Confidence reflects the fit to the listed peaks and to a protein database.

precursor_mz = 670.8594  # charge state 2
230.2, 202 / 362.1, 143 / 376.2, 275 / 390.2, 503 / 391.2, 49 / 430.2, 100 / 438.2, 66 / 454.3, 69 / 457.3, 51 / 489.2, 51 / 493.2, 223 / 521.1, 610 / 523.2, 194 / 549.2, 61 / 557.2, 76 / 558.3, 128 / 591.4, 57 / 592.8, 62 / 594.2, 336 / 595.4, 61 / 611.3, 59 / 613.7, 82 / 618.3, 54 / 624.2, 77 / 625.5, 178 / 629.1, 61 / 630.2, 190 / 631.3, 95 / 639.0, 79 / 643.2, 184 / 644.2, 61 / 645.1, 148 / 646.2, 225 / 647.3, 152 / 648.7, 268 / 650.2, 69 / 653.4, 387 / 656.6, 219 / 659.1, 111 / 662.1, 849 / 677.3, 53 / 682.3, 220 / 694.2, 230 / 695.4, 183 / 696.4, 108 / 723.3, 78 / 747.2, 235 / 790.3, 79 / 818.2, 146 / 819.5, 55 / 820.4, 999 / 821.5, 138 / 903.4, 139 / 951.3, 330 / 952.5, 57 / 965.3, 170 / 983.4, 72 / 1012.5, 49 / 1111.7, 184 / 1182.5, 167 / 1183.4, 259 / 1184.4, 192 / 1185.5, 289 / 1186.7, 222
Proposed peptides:
  [TMT6plex]-C[Carbamidomethyl]MPEAFK[TMT6plex] (very high)
PTMs: a TMT 6/10/11-plex tag on the N-terminus, carbamidomethylation on C1 and a TMT 6/10/11-plex tag on K7
Elemental formula: C54[13C]8H99N11[15N]2O15S2
Calculated monoisotopic mass: 1339.7034 Da
Precursor mass error: +0.6 ppm
Intensity explained: 48%
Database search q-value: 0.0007
Taxon: Homo sapiens
Precursor neutral mass: 1339.704 Da
Annotation:
230.2, 202 "unknown" / 362.1, 143 "a1+" / 376.2, 275 "y1+" / 390.2, 503 "b1+" / 391.2, 49 "b1+ isotope" / 430.2, 100 "unknown" / 438.2, 66 "unknown" / 454.3, 69 "unknown" / 457.3, 51 "unknown" / 489.2, 51 "unknown" / 493.2, 223 "a2+" / 521.1, 610 "b2+" / 523.2, 194 "y2+" / 549.2, 61 "unknown" / 557.2, 76 "unknown" / 558.3, 128 "unknown" / 591.4, 57 "unknown" / 592.8, 62 "unknown" / 594.2, 336 "y3+" / 595.4, 61 "y3+ isotope" / 611.3, 59 "unknown" / 613.7, 82 "unknown" / 618.3, 54 "b3+" / 624.2, 77 "unknown" / 625.5, 178 "unknown" / 629.1, 61 "unknown" / 630.2, 190 "unknown" / 631.3, 95 "unknown" / 639.0, 79 "unknown" / 643.2, 184 "unknown" / 644.2, 61 "unknown" / 645.1, 148 "unknown" / 646.2, 225 "unknown" / 647.3, 152 "unknown" / 648.7, 268 "unknown" / 650.2, 69 "unknown" / 653.4, 387 "unknown" / 656.6, 219 "unknown" / 659.1, 111 "unknown" / 662.1, 849 "precursor-H2O++" / 677.3, 53 "unknown" / 682.3, 220 "unknown" / 694.2, 230 "unknown" / 695.4, 183 "unknown" / 696.4, 108 "unknown" / 723.3, 78 "y4+" / 747.2, 235 "b4+" / 790.3, 79 "a5+" / 818.2, 146 "b5+" / 819.5, 55 "unknown" / 820.4, 999 "y5+" / 821.5, 138 "y5+ isotope" / 903.4, 139 "unknown" / 951.3, 330 "y6+" / 952.5, 57 "y6+ isotope" / 965.3, 170 "b6+" / 983.4, 72 "unknown" / 1012.5, 49 "unknown" / 1111.7, 184 "unknown" / 1182.5, 167 "unknown" / 1183.4, 259 "unknown" / 1184.4, 192 "unknown" / 1185.5, 289 "unknown" / 1186.7, 222 "unknown"

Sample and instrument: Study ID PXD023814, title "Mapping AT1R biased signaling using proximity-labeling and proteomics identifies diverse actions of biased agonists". The biological source of the sample is Homo sapiens. Experimental condition: material: cells (streptavidin-enriched proximity-labeled proteins); genotype: doxycycline-inducible AT1R-APEX overexpression; extract: biotin-streptavidin enrichment; method: TMT multiplexed labeling, Orbitrap. Proteins were subjected to digestion with trypsin. Fragmentation was done with CID. Fragment m/z values are accurate only to about 0.5.